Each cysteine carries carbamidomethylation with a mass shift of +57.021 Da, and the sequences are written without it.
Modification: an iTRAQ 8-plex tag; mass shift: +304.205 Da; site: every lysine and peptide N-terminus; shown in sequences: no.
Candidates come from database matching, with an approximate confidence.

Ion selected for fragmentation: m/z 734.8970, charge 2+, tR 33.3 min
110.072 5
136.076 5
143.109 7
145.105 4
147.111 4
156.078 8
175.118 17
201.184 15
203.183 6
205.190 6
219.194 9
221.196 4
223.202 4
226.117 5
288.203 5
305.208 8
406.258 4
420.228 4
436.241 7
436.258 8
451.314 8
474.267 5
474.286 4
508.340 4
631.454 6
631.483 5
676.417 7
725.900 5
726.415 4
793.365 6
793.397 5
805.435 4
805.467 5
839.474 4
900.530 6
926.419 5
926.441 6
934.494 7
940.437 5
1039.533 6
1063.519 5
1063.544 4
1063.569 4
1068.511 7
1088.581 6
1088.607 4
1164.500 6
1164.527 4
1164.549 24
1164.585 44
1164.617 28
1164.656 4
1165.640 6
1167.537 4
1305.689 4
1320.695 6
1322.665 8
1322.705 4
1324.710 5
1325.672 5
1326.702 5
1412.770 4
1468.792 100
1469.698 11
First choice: TEEEFQLLR
Posterior probability: 0.99
Modifications: only the fixed ones | Elemental formula: C58[13C]7H105N16[15N]O21 | Precursor error: -5.6 ppm | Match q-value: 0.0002 | Protein: NLR family member X1 (NLRX1, A0ABI7XRU9) | Protein positions: 640-648 | Taxon: Felis catus | Residues whose order the peaks leave open: F5-Q6
Annotated peaks:
175.118 y1+
288.203 y2+
676.417 y5+
805.467 y6+
934.494 y7+
1063.544 y8+
406.258 b1+
793.397 b4+
1068.511 b6+
1164.585 b7-NH3+
725.900 parent-H2O++
1468.792 parent+

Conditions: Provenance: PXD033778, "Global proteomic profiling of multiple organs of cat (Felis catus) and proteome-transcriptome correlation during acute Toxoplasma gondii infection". The analysed material came from Felis catus. Sample details: time: 7 days post-infection. Protein digestion was performed with trypsin. The instrument used was TripleTOF 5600.